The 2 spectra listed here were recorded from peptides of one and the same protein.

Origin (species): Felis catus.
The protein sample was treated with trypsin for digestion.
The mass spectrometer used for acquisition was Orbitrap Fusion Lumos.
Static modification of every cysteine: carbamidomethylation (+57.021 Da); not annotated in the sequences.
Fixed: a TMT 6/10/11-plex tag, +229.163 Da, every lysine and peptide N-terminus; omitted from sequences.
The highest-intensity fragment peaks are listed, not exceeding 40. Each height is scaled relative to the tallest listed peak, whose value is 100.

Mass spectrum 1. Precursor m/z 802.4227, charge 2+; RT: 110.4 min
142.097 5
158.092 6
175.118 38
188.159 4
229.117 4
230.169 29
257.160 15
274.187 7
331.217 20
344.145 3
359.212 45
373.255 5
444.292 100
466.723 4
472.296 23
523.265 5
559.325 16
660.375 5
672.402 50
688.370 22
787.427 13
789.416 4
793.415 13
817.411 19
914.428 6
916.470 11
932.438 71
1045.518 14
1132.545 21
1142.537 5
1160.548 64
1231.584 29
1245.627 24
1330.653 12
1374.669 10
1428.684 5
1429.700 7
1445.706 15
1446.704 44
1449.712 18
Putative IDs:
#1 ELSEEDLDAVVR, 99%
Identified fragments: [(444.292, "y4"), (932.438, "b6"), (1160.548, "b8"), (672.402, "y6"), (359.212, "b1"), (175.118, "y1"), (1231.584, "b9"), (230.169, "tag ion"), (1245.627, "y11"), (472.296, "b2"), (688.370, "b4"), (1132.545, "y10"), (331.217, "a1"), (817.411, "b5"), (559.325, "b3"), (257.160, "y2-NH3"), (1045.518, "b7"), (793.415, "precursor-H2O++"), (787.427, "y7"), (1330.653, "b10"), (916.470, "y8"), (274.187, "y2"), (914.428, "b6-H2O"), (158.092, "y1-NH3"), (523.265, "y9++"), (373.255, "y3"), (1142.537, "b8-H2O"), (660.375, "a4"), (789.416, "a5"), (229.117, "DL internal"), (344.145, "DLD internal")]

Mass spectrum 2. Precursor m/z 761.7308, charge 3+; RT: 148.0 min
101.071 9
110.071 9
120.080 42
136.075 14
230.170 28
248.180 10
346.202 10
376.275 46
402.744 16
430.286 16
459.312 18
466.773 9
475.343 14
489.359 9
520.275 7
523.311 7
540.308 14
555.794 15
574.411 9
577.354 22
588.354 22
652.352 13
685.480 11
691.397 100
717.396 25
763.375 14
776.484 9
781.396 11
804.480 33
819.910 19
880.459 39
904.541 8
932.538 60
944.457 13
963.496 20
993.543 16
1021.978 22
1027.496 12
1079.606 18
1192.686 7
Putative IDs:
#1 SLFNIQFLM(+15.99)YEEM(+15.99)K, 99%
Identified fragments: [(691.397, "b4"), (932.538, "b6"), (376.275, "y1"), (120.080, "imm F"), (880.459, "y5-CH4SO"), (804.480, "b5"), (230.170, "tag ion"), (717.396, "y4-CH4SO"), (588.354, "y3-CH4SO"), (577.354, "b3"), (459.312, "y2-CH4SO"), (1079.606, "b7"), (430.286, "b2"), (136.075, "imm Y"), (944.457, "y5"), (652.352, "y3"), (1027.496, "y6-CH4SO"), (781.396, "y4"), (101.071, "imm Q"), (776.484, "a5"), (904.541, "a6"), (1192.686, "b8"), (523.311, "y2")]

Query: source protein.
Sulfotransferase (LOC101091113, A0ABI7XJ22).

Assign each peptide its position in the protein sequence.
SLFNIQFLMYEEMK (193-206), ELSEEDLDAVVR (223-234).

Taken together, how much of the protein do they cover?
Sequence coverage is 8% (26 of 308 residues).